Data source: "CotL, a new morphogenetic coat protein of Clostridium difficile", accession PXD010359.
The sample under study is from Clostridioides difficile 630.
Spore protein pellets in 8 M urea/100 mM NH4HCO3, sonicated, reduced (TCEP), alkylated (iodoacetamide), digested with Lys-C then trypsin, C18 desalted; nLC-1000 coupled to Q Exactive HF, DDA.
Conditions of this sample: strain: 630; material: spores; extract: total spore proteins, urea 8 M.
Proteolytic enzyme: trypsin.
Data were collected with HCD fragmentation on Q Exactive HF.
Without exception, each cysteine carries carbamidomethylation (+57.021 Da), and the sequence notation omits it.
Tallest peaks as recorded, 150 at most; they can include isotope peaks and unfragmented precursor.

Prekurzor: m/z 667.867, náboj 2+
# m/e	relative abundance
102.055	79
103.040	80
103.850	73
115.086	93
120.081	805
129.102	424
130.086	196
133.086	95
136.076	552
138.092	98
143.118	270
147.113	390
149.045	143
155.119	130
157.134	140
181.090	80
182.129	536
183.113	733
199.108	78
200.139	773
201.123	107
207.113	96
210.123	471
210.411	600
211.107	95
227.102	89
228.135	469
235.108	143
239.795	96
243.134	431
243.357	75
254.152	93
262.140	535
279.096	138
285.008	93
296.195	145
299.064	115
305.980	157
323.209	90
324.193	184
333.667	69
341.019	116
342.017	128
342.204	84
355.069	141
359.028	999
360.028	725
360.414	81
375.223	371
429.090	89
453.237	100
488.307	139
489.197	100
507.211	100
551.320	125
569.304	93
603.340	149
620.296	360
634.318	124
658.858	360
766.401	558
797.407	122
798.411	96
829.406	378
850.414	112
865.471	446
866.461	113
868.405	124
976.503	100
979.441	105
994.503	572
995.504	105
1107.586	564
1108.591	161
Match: QVIEVYDILDK
Posterior probability: 0.99
Mods: none | Formula: C61H99N13O20 | Monoisotopic mass: 1333.7129 Da | Share of listed intensity explained: 51% | Bond coverage: 9 of 10 | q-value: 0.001 | Source protein: DUF1177 domain-containing protein (CD630_07800, Q189X3) | Position in protein: 5-15
Peaks accounted for: 102.055: Imm-E, 129.102: y1-18, 130.086: y1-17, 136.076: Imm-Y, 147.113: y1, 200.139: a2, 210.123: b2-18, 211.107: b2-17, 228.135: b2, 243.134: int IE, 262.140: y2, 279.096: int YD, 323.209: b3-18, 324.193: b3-17, 342.204: int VIE, 375.223: y3, 453.237: b4-17, 488.307: y4, 507.211: int EVYD, 551.320: b5-18, 603.340: y5, 658.858: precursor-18^2, 766.401: y6, 829.406: b7-18, 865.471: y7, 976.503: y8-18, 994.503: y8, 995.504: y8 iso1, 1107.586: y9, 1108.591: y9 iso1